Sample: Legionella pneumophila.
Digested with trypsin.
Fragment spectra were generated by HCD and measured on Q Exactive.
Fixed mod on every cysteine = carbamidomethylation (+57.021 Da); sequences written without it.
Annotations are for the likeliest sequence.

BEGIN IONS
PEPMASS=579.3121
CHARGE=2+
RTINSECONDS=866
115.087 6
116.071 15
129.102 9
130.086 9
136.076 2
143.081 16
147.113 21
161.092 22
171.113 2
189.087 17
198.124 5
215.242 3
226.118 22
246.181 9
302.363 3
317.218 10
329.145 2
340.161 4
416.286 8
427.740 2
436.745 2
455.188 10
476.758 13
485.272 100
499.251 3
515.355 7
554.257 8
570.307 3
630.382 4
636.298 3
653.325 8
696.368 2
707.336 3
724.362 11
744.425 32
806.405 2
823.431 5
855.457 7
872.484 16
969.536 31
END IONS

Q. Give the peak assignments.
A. 129.102 y1-H2O | 130.086 y1-NH3 | 147.113 y1 | 161.092 a2 | 171.113 internal VA | 189.087 b2 | 198.124 internal PQ-CO | 226.118 internal PQ | 246.181 y2 | 317.218 y3 | 329.145 internal NDV | 340.161 internal PQN | 416.286 y4 | 427.740 y8-H2O++ | 436.745 y8++ | 455.188 internal PQND | 476.758 y9-NH3++ | 485.272 y9++ | 515.355 y5 | 554.257 internal PQNDV | 570.307 prec-H2O++ | 630.382 y6 | 653.325 internal PQNDVV | 744.425 y7 | 855.457 y8-NH3 | 872.484 y8 | 969.536 y9

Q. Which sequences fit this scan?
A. STPQNDVVAVK, probability 0.99

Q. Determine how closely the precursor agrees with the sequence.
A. Calc. m/z 579.3117, error +0.7 ppm.

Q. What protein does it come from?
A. Calmodulin-dependent glutamylase SidJ (sidJ, Q5ZTK6), residues 357 to 367.

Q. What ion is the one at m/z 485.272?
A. The peak at m/z 485.272 comes from y9++, that is, the last 9 residues (PQNDVVAVK), charge 2+.